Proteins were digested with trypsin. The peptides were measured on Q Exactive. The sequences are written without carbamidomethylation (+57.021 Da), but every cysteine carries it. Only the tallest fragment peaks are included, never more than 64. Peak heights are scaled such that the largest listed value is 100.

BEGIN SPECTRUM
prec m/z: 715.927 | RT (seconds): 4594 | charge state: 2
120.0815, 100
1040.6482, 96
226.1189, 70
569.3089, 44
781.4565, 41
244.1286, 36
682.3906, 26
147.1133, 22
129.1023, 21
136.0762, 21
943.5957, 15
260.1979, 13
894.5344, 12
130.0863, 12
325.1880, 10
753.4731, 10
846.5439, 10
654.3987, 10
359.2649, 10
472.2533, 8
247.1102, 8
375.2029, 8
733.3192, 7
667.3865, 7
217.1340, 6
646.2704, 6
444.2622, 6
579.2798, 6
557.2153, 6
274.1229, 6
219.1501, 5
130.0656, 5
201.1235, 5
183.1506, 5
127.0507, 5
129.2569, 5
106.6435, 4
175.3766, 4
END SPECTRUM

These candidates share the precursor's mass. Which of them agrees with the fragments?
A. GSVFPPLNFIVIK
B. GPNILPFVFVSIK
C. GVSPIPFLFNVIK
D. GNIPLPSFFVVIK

Best fit: A

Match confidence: 99%
Peak labels: 120.0815 immonium F | 1040.6482 y9 | 226.1189 b3-H2O | 569.3089 PPLNF internal | 244.1286 b3 | 682.3906 PPLNFI internal | 147.1133 y1 | 129.1023 y1-H2O | 943.5957 y8 | 260.1979 y2 | 130.0863 y1-NH3 | 325.1880 PLN internal | 846.5439 y7 | 359.2649 y3 | 472.2533 PLNF internal | 375.2029 LNF internal | 127.0507 b2-H2O